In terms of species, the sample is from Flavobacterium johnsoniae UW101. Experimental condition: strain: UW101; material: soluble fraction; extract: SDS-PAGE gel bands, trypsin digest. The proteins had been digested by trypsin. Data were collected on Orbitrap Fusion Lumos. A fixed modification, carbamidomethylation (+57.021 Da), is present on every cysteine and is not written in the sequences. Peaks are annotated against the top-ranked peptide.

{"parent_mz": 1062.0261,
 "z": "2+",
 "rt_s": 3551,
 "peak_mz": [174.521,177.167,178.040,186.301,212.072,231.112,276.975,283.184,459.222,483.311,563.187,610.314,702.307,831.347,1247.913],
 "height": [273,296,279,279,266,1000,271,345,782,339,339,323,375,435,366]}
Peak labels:
- 231.11: b2
- 459.22: b4
- 831.35: b7
- 702.31: b6
Call: (+26.02)-FGLDENELNELLTSVEFK
Match probability: 35%
Precursor neutral mass: 2122.038 Da